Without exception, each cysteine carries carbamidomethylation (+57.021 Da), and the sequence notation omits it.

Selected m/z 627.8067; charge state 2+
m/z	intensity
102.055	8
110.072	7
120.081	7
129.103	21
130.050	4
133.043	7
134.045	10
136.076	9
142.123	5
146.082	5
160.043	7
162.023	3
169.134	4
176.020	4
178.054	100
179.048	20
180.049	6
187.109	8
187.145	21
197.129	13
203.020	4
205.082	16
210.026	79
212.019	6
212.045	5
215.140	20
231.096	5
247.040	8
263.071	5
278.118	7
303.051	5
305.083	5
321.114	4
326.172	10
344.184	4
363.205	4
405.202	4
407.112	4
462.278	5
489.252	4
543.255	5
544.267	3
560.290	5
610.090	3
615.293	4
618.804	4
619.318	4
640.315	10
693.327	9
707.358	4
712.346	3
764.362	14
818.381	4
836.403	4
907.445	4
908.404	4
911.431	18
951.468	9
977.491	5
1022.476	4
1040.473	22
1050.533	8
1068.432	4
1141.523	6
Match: LTEFAKTCVAD
Conf.: 99%
Formula: C54H87N13O19S
Calculated mass: 1253.5962 Da
Precursor mass error: +2.1 ppm
Bond coverage: 8 of 10
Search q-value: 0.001
Protein: Albumin (ALB, P02769)
Position in protein: 70-80
Species: Bos taurus
Observed mass: 1253.599 Da
Residues the ladder does not order: K6-C8
Peaks accounted for: 102.055 imm. E, 120.081 imm. F, 133.043 imm. C(cam), 134.045 y1, 187.145 a2, 197.129 b2-H2O, 205.082 y2, 215.140 b2, 326.172 b3-H2O, 344.184 b3, 489.252 int KTCV, 618.804 prec-H2O^2, 693.327 y6, 764.362 y7, 911.431 y8, 951.468 b8, 1040.473 y9, 1050.533 b9, 1141.523 y10

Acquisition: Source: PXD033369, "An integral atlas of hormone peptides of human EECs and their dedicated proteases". The sample analysed here came from Homo sapiens. Lysates: urea lysis, methanol/chloroform peptide extraction; supernatants acidified. Reduction/alkylation, Oasis HLB SPE. Nano-LC C18 (Poroshell 50 cm), 95 min gradient, Orbitrap Exploris 480 DDA, stepped HCD. Digestion: none; peptides measured without protease treatment. MS used: Orbitrap Exploris 480.